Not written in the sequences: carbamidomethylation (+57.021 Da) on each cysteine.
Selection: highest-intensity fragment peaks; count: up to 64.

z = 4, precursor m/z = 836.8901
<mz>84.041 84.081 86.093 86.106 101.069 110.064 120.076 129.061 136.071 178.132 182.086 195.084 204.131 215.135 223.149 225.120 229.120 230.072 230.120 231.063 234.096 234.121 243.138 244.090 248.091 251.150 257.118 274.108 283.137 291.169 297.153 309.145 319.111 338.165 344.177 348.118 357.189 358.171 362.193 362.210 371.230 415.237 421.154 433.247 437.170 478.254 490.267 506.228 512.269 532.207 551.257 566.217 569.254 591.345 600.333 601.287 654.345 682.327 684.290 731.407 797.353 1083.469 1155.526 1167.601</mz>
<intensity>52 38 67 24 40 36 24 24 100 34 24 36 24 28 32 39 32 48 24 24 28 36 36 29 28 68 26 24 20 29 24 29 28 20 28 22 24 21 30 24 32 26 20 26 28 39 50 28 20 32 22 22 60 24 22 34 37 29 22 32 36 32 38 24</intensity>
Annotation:
- 84.081: imm(K-NH3)
- 204.131: y2+
- 251.150: b2+
- 291.169: y3+
- 319.111: internal GTC
- 362.210: y4+
- 415.237: y5-H2O+
- 433.247: y5+
- 437.170: internal SADY
- 490.267: y6+
- 506.228: internal IDNY
- 569.254: b5+
- 601.287: y7-NH3+
- 654.345: a6+
- 682.327: b6+
- 731.407: y8+
- 797.353: b7+
Interpretation: LHGTCIDDQDIEIDNYQFSADYLQGAASGK
ID confidence: fairly confident
Mods: only the fixed ones
Molecular formula: C143H214N38O53S
Calculated monoisotopic mass: 3343.4939 Da
Precursor error: +11.2 ppm
Organism: Klebsiella pneumoniae
Order taken from the database: L1-H2, G3-C5, D8-Y22, L23-Q24, G29-K30

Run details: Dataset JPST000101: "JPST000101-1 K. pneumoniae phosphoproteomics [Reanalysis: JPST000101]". Species of origin: Klebsiella pneumoniae. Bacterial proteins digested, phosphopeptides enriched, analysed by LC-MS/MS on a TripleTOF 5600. Conditions of this sample: extract: phosphopeptide enrichment. The protease used was trypsin. Acquisition instrument: TripleTOF 5600.